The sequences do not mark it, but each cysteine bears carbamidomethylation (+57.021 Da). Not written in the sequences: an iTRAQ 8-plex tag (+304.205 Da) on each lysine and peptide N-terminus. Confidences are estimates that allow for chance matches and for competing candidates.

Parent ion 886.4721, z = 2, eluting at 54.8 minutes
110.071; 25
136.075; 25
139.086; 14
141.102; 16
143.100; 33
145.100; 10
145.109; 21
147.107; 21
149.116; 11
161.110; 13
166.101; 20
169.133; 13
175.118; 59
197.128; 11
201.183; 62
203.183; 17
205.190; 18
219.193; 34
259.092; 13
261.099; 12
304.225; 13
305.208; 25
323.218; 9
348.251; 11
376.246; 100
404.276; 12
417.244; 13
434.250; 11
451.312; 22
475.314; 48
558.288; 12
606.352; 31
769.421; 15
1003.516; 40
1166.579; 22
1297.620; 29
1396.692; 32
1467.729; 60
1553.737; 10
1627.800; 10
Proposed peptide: AVMYPVFNELER
Match confidence: secure
Mods: only the fixed ones | Molecular formula: C74[13C]7H126N19[15N]O22S | Precursor error: +0.8 ppm | Matched intensity: 46% | Cleavages seen: 6 of 11 | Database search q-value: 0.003 | Precursor neutral mass: 1770.930 Da | Cleavage: one end was not made by the enzyme
Marked peaks: 376.246 -> b1, 175.118 -> y1, 475.314 -> b2, 1003.516 -> y8, 1396.692 -> y11, 606.352 -> b3, 1297.620 -> y10, 136.075 -> Y immonium, 1166.579 -> y9, 769.421 -> b4, 417.244 -> y3, 169.133 -> PV-28 internal, 197.128 -> PV internal, 348.251 -> a1

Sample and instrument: The protein sample was treated with trypsin for digestion. Measurements were performed with Q Exactive as the instrument.